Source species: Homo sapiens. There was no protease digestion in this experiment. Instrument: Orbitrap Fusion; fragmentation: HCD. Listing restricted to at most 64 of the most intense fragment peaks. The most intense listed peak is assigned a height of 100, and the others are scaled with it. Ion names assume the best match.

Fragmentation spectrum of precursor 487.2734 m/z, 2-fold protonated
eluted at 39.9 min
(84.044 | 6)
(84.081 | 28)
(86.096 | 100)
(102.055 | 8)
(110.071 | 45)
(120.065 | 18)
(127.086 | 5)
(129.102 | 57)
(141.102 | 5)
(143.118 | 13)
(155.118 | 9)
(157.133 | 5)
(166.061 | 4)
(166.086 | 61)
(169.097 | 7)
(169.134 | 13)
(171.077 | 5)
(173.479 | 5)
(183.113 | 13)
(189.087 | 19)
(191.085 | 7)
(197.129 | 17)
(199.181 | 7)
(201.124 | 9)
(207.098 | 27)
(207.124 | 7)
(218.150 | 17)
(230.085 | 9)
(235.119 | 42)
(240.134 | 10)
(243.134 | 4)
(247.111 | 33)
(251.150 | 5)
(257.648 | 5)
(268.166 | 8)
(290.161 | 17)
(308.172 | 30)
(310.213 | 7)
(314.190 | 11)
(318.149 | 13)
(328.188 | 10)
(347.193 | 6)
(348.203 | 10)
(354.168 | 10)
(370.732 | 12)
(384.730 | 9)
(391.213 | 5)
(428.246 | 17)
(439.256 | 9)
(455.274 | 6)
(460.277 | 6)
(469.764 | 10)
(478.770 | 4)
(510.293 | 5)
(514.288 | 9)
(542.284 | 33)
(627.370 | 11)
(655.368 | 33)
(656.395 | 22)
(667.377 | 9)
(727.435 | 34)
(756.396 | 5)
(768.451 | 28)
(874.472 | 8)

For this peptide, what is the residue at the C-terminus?
A = alanine.

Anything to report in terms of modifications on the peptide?
Yes (oxidation on M2).

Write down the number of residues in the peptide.
The peptide has 9 residues.

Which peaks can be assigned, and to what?
218.150 y2 +KA | 347.193 y3 +E | 460.277 y4 +L | 656.395 y6 +PV | 727.435 y7 +A | 874.472 y8 +M[Oxidation] | 247.111 b2 +VM[Oxidation] | 318.149 b3 +A | 756.396 b7 | 201.124 y2-NH3 | 183.113 b2-CH4SO | 455.274 precursor-CH4SO^2+ | 268.166 int(APV) | 310.213 int(PVL) | 439.256 int(PVLE) | 84.044 immonium E-H2O | 84.081 immonium K-NH3 | 86.096 immonium L/I | 102.055 immonium E

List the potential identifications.
VM[Oxidation]APVLEKA - near certain, 99%
Further peaks fit a co-eluting peptide: GLHPHLIST, 2+, precursor 487.78. Ions: 120.065 y1 | 207.098 y2 | 308.172 b3 | 542.284 b5 | 655.368 b6 | 667.377 y6 | 768.451 b7